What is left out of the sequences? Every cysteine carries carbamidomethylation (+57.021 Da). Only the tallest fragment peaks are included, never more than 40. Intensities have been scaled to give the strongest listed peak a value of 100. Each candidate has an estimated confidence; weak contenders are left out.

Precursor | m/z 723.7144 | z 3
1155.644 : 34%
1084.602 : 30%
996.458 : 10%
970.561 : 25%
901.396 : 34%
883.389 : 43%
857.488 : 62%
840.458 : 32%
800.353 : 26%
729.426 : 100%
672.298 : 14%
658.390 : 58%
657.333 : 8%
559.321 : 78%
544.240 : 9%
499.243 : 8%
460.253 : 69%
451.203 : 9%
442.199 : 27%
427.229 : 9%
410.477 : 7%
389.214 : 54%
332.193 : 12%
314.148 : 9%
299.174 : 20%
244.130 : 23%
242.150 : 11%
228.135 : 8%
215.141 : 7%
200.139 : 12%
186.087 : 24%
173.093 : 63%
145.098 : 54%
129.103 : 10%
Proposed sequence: TAAGGADGAQTIANLQAVVAGNAK 0.99
PTMs: none; Chemical formula: C90H153N29O33; Calculated monoisotopic mass: 2168.1186 Da; Precursor mass error: +1.3 ppm; Backbone bonds with an ion: 16 of 23; Organism: Brucella abortus; Specificity: one end was not made by the enzyme
Matched peaks:
m/z 129.103: y1-H2O
m/z 145.098: a2
m/z 173.093: b2
m/z 186.087: AN internal
m/z 200.139: y2-H2O
m/z 215.141: TI internal
m/z 228.135: NL internal
m/z 242.150: LQ internal
m/z 244.130: b3
m/z 299.174: IAN internal
m/z 314.148: AGNA internal
m/z 332.193: y3
m/z 389.214: y4
m/z 427.229: ANLQ internal
m/z 460.253: y5
m/z 544.240: b7
m/z 559.321: y6
m/z 658.390: y7
m/z 672.298: b9
m/z 729.426: y8
m/z 800.353: b10
m/z 840.458: y9-NH3
m/z 857.488: y9
m/z 883.389: b11-H2O
m/z 901.396: b11
m/z 970.561: y10
m/z 996.458: b12-H2O
m/z 1084.602: y11
m/z 1155.644: y12

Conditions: Derived from Brucella abortus. Experimental condition: strain: 104-M; material: cells. Enzymatic digestion was performed using trypsin. The spectra were recorded on Q Exactive.